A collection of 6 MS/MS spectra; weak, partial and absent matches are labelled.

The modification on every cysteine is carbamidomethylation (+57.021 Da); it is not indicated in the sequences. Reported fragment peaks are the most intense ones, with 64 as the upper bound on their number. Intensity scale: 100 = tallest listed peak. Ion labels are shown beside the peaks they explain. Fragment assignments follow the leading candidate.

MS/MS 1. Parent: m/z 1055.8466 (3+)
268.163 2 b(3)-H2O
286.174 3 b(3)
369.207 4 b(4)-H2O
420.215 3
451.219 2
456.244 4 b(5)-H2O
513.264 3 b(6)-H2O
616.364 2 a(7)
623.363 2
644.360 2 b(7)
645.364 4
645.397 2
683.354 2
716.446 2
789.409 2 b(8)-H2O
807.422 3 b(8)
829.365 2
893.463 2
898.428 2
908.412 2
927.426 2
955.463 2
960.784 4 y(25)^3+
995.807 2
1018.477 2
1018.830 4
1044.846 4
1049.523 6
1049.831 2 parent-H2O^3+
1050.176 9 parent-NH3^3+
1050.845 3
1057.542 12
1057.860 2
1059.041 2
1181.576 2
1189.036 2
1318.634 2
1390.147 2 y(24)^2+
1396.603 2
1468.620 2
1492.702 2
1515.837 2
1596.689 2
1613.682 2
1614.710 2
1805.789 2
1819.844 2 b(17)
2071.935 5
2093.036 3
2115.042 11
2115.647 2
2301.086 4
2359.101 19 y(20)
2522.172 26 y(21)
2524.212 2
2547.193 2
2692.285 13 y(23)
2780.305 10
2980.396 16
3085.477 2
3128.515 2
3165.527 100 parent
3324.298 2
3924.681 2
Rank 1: IATTSGLYGTNLMEHTEIDHWLEFSATK (confidence 0.60)

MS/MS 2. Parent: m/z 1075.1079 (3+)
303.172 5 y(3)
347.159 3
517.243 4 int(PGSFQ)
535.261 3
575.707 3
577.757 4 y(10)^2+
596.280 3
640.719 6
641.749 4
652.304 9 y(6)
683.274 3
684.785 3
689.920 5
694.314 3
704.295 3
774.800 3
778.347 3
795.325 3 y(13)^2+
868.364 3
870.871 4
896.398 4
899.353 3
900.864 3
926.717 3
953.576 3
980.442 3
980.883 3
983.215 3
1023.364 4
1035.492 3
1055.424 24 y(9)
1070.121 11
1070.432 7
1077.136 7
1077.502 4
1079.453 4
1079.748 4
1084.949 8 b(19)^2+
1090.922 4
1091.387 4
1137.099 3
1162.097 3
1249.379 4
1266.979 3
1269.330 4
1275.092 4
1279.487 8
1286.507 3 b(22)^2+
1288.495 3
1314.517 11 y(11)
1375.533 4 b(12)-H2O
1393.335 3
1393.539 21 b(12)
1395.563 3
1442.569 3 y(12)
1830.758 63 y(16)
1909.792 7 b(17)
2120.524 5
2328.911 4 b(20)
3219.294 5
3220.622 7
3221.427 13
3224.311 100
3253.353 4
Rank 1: SFCGAHAM[Oxidation]CQNLPGSFQCVCDQGYEGAR (confidence 0.90)
Theoretical neutral mass: 3222.2834 Da
Source protein: Latent-transforming growth factor beta-binding protein 4 (Ltbp4, Q8K4G1)
Residues whose order the peaks leave open: S1-L12, P13-S15, D21-Q22, G23-E25, G26-R28

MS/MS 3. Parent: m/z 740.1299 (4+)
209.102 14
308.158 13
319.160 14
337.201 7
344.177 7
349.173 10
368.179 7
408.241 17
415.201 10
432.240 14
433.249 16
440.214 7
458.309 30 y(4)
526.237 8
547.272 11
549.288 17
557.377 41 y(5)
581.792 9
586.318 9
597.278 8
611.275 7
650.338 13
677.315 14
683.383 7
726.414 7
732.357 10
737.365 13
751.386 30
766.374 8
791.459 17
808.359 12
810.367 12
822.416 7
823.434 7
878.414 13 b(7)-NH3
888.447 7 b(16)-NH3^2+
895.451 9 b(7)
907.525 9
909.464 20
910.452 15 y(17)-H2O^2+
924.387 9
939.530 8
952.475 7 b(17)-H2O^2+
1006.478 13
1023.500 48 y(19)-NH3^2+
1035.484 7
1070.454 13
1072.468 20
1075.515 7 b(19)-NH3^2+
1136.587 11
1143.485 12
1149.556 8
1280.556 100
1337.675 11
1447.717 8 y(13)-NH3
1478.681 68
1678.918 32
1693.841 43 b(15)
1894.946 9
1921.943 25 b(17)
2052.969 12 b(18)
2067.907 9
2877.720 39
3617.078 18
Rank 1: KSEHHLYKPQASSAEVEMNAYVVLAR (confidence 0.60)

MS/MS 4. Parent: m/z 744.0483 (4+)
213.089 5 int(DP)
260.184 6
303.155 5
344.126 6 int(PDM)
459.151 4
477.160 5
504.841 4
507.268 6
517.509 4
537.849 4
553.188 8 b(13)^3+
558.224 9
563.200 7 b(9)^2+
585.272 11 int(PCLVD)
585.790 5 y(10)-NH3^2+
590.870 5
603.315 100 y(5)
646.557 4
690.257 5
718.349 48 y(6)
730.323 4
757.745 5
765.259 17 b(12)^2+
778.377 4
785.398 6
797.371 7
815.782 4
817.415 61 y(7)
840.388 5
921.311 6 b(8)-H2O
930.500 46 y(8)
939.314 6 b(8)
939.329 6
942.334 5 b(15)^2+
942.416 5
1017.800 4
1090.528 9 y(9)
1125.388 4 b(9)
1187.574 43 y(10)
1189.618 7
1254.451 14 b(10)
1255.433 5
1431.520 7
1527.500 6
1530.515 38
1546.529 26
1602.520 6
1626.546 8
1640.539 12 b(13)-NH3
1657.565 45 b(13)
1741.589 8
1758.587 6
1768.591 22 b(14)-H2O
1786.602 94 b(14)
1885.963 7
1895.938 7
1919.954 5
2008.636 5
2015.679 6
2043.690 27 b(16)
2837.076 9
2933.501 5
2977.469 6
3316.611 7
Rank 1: CTCHEGGHWECDQEPCLVDPDMIK (confidence 0.90)
Theoretical neutral mass: 2972.1656 Da
Source protein: Tubulointerstitial nephritis antigen-like (Tinagl1, Q99JR5)
Residues whose order the peaks leave open: C1-H8, C11-D12, P20-K24

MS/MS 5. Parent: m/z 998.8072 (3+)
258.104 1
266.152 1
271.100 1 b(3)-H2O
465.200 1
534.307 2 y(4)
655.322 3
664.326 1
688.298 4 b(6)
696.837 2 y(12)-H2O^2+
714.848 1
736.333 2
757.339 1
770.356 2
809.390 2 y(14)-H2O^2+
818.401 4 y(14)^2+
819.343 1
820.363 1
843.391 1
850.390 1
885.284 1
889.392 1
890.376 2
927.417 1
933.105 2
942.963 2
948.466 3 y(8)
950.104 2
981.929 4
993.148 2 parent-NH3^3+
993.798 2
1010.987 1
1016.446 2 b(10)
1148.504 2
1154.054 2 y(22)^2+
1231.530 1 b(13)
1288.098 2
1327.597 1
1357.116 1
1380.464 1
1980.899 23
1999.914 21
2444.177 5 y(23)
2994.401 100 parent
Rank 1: NSSYVHGGVDASGKPQEAVYGQNDIHHK (confidence 0.90)
Theoretical neutral mass: 2993.4016 Da
Source protein: Ras GTPase-activating protein-binding protein 2 (G3bp2, P97379)
Residues whose order the peaks leave open: N1-V5, G7-D10, A11-G13, P15-Y20, G21-D24, I25-K28

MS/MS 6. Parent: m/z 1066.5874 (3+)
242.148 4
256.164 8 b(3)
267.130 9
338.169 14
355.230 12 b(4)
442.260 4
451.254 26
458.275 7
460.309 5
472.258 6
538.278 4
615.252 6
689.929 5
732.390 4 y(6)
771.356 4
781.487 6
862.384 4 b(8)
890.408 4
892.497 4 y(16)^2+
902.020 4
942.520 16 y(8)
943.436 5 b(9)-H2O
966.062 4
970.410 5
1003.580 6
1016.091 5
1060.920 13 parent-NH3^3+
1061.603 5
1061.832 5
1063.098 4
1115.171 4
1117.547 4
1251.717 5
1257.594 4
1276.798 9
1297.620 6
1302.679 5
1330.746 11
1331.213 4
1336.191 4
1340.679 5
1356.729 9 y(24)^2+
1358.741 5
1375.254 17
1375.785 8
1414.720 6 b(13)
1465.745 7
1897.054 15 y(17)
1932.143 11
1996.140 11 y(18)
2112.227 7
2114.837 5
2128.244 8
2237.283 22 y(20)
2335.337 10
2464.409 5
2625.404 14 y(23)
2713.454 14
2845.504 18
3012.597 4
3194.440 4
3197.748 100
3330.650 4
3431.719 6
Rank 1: ALAVMSCEVLQVLQLSDTAIIPISHHVPR (confidence 0.90)
Theoretical neutral mass: 3196.7101 Da
Source protein: Coronin-7 (Coro7, Q9D2V7)
Residues whose order the peaks leave open: A1-A3, C7-E8, L10-Q11, Q14-I21, P22-I23, S24-R29

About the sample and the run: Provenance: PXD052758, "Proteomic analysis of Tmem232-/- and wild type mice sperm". Sample origin: Mus musculus. Protein digestion was performed with trypsin. MS instrument: timsTOF Pro. Where isotope peaks gave a fragment's charge, it was converted to its singly charged m/z.